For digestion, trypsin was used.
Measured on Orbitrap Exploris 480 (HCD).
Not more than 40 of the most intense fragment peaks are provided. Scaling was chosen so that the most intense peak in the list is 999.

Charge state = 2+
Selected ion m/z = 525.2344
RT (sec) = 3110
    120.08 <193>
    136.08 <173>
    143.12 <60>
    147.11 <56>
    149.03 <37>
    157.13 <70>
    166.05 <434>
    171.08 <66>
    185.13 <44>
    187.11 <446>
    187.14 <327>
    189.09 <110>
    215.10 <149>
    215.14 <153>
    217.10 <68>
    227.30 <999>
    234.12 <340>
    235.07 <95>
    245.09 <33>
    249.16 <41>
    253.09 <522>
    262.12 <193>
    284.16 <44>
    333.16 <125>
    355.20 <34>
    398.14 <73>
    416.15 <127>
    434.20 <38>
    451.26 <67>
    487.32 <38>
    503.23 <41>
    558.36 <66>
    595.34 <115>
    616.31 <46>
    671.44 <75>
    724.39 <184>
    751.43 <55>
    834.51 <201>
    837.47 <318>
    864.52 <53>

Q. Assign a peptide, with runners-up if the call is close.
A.
  NFATSLYSM(+15.99) | almost certain, 99%

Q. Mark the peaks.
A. 120.08 -> immonium F, 136.08 -> immonium Y, 166.05 -> y1, 189.09 -> y2-CH4SO, 234.12 -> a2, 235.07 -> y2-H2O, 245.09 -> b2-NH3, 253.09 -> y2, 262.12 -> b2, 333.16 -> b3, 398.14 -> y3-H2O, 416.15 -> y3, 434.20 -> b4, 503.23 -> b5-H2O, 616.31 -> b6-H2O

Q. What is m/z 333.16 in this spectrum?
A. Ion b3 is the peak at m/z 333.16: the first 3 residues (NFA), charge 1+.

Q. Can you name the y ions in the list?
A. y1, y2 and y3.

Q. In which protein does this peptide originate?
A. Annexin A5 (ANXA5, P08758), residues 291 to 299.

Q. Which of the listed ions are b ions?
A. b2, b3 and b4.